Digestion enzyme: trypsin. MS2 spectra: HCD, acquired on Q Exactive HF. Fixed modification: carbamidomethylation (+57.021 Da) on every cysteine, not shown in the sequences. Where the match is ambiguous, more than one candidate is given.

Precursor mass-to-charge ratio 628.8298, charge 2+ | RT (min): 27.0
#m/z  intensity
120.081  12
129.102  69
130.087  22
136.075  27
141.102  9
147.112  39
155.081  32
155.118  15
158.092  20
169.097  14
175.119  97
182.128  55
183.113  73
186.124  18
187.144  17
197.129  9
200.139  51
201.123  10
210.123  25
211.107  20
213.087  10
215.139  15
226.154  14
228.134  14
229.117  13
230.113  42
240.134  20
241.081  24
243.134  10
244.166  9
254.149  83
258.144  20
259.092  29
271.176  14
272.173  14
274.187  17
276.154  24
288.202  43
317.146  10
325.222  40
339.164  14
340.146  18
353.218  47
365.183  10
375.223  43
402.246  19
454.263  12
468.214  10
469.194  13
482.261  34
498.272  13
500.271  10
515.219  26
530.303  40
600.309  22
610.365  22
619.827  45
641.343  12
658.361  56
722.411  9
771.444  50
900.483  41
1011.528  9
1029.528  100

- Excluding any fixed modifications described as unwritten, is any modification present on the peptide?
  No, none to report.

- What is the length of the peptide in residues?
  10 residues long.

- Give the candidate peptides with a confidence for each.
  QVEELQQQVR
Confidence: very high, 99%

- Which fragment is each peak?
  1029.528  y8
175.119  y1
658.361  y5
200.139  a2
771.444  y6
619.827  prec-18^2
900.483  y7
530.303  y4
210.123  b2-18
211.107  b2-17
158.092  y1-17
402.246  y3
340.146  b3-17
274.187  y2
339.164  b3-18
228.134  b2
469.194  b4-17
1011.528  y8-18

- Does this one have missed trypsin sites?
  None were missed.

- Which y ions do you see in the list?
  y1, y2, y3, y4, y5, y6, y7 and y8.

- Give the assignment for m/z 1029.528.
  The ion y8 accounts for m/z 1029.528: the last 8 residues (EELQQQVR), charge 1+.